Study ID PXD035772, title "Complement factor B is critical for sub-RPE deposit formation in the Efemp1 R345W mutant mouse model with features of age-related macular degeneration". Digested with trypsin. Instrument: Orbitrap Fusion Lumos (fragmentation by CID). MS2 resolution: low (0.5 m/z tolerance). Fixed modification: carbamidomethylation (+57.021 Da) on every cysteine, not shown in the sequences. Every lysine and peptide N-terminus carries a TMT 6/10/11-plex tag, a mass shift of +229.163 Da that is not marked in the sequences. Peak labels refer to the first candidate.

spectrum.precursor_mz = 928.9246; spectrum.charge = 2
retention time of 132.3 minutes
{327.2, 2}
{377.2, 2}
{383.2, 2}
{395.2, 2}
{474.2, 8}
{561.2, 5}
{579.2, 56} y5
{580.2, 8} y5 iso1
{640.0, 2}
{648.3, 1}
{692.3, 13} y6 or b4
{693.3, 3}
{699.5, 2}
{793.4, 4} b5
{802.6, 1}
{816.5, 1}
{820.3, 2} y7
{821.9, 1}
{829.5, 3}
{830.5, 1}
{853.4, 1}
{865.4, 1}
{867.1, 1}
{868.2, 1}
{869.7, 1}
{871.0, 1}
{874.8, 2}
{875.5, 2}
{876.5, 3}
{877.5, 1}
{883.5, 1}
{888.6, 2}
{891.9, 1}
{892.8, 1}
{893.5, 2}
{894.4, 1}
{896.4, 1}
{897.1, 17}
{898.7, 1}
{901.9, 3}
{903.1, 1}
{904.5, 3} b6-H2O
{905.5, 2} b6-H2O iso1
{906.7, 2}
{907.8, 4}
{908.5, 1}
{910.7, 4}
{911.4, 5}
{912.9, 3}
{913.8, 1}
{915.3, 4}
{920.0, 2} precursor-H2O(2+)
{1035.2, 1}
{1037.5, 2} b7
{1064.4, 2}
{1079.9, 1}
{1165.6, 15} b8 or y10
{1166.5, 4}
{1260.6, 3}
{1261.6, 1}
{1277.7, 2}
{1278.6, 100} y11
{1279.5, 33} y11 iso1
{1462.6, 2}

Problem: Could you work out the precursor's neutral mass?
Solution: M = (m/z − 1.00728) × 2 = 1855.835 Da.

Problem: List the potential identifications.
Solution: YADLTEDQLPSCES [firm]